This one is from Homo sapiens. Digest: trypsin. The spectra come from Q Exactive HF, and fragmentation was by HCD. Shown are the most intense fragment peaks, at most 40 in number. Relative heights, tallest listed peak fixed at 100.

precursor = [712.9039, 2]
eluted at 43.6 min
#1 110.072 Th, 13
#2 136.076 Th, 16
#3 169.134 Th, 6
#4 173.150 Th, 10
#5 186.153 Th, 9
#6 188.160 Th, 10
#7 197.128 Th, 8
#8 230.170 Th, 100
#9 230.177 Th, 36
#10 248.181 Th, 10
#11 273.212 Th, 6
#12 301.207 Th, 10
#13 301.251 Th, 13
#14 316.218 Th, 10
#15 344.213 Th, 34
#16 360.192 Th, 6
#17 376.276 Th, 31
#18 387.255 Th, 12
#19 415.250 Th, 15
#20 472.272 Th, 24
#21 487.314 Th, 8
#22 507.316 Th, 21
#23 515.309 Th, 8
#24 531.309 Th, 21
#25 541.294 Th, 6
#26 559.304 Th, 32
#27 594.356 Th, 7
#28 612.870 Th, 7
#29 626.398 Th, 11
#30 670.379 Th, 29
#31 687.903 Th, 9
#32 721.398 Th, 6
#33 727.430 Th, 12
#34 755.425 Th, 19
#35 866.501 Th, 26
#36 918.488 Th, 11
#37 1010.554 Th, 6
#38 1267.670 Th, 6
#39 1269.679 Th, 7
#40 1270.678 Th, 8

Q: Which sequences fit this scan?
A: (+229.16)-NAGSPVYMK(+229.16)
Confidence in the match: 0.99

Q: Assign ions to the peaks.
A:
- 136.076: imm(Y)
- 169.134: internal PV-CO
- 197.128: internal PV
- 230.170: intact tag
- 316.218: a1
- 344.213: b1
- 360.192: internal PVY
- 376.276: y1
- 387.255: a2
- 415.250: b2
- 472.272: b3
- 507.316: y2
- 531.309: a4
- 541.294: y8++
- 559.304: b4
- 670.379: y3
- 727.430: a6
- 755.425: b6
- 866.501: y5
- 918.488: b7
- 1010.554: y7